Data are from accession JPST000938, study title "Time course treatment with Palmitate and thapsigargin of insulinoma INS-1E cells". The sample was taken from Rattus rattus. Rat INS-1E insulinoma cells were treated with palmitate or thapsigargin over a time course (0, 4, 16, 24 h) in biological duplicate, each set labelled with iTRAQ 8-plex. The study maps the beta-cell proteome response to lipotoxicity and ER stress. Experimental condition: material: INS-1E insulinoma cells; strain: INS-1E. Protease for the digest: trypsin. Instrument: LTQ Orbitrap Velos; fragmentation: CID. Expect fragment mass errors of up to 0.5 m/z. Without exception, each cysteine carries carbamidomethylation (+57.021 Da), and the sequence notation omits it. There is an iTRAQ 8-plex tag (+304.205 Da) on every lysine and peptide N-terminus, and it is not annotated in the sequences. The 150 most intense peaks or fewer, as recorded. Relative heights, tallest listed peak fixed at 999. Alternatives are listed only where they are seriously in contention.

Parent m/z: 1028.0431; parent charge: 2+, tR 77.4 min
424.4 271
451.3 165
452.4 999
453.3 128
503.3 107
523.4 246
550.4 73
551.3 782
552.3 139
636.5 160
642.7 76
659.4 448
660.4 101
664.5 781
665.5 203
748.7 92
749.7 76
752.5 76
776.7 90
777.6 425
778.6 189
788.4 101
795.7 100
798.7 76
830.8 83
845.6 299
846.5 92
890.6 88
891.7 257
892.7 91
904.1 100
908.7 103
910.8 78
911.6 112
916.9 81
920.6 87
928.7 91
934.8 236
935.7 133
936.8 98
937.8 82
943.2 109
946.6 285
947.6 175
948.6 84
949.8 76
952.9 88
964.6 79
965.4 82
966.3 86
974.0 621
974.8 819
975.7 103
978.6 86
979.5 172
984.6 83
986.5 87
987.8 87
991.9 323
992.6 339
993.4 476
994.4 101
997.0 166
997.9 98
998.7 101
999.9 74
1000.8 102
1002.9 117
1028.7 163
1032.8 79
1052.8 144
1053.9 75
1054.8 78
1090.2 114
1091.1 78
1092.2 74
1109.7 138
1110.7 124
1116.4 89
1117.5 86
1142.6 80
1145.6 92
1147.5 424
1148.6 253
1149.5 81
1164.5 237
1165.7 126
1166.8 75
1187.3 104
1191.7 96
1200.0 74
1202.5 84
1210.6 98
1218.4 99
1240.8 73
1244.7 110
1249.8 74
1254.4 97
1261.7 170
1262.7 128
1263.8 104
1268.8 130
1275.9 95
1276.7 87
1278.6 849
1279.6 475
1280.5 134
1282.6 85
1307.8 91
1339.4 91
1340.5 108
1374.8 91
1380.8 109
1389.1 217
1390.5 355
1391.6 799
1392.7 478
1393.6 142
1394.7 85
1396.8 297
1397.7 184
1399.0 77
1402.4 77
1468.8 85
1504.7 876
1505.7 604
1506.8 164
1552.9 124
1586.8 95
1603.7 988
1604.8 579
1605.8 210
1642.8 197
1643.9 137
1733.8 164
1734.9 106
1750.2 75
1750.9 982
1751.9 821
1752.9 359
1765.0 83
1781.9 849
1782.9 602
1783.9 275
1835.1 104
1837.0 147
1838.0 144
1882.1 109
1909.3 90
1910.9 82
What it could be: {"FVLINW(diox)TGEGVNDVR": "fairly confident, 90%"}
Formula: C85[13C]7H143N24[15N]O28
Theoretical neutral mass: 2054.0740 Da
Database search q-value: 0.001
Protein: Drebrin-like protein (Dbnl, Q9JHL4)
Location: 79-93
Residues the ladder does not order: T7-G8, G10-V11, N12-D13, V14-R15
Fragment annotation: 452.4 -> b1, 1603.7 -> y14, 1504.7 -> y13, 1278.6 -> y11, 1781.9 -> b13, 1391.6 -> y12, 551.3 -> b2, 664.5 -> b3, 1505.7 -> y13 isotope, 1782.9 -> b13 isotope, 1604.8 -> y14 isotope, 1392.7 -> y12 isotope, 1279.6 -> y11 isotope, 659.4 -> y6, 777.6 -> b4, 1396.8 -> b9, 946.6 -> y9, 891.7 -> b5, 523.4 -> a2, 1164.5 -> y10, 665.5 -> b3 isotope, 778.6 -> b4 isotope, 1397.7 -> b9 isotope, 947.6 -> y9 isotope, 636.5 -> a3, 552.3 -> b2 isotope, 1109.7 -> b6, 453.3 -> b1 isotope, 1165.7 -> y10 isotope, 1552.9 -> b11, 503.3 -> y4, 660.4 -> y6 isotope, 788.4 -> y7, 1586.8 -> y14-NH3, 892.7 -> b5 isotope, 1249.8 -> b8-H2O